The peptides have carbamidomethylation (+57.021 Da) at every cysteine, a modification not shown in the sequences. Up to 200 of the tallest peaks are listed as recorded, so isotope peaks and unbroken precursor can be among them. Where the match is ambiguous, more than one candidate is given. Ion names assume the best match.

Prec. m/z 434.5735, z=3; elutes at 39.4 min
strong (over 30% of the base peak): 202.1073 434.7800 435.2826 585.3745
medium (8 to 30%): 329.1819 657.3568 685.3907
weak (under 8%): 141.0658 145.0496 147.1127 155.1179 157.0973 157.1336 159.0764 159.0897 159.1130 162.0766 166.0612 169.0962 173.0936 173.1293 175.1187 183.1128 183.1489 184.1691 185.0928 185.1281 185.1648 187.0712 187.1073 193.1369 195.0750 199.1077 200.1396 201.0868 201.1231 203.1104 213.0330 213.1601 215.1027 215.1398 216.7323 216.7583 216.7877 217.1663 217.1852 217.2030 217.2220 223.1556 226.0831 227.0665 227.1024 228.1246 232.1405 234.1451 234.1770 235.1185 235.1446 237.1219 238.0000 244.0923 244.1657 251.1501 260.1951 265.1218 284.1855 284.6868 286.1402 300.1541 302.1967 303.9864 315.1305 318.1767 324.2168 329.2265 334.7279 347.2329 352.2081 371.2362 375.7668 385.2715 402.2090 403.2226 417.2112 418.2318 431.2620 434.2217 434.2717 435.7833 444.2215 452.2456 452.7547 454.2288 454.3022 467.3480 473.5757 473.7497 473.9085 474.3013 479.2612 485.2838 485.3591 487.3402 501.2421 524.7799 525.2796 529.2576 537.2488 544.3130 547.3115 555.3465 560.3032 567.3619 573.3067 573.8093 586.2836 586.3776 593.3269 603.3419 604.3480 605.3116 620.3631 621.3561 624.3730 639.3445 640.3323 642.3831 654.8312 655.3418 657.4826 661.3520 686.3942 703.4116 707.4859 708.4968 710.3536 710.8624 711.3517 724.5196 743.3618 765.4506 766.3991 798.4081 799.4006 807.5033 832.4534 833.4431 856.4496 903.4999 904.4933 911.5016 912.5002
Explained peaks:
y1	175.12
a2	187.11
b2	215.10
b3	286.14
y6++	352.21
y8++	452.25
y4	487.34
y10++	544.31
y6	703.41
y7	832.45
Leading candidate: VDAIAETDLAKR
ID confidence: good
Not ruled out: none close
PTMs: none
Explained intensity: 2%
Bonds covered: 7 of 11
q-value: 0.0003
Order taken from the database: V1-D2, T7-D8, L9-K11
Further peaks fit a co-eluting peptide: VIPELNGK/2 at m/z 435.26, with y1 147.11, b2 213.16, y3 318.18, y4 431.26, y5 560.30, y6 657.36

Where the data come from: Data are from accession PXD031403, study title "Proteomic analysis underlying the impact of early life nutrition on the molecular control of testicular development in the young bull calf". organism=Bos taurus. The sample: material: testes parenchyma. Digestion of the proteins employed trypsin. MS instrument: Q Exactive | fragmentation: HCD.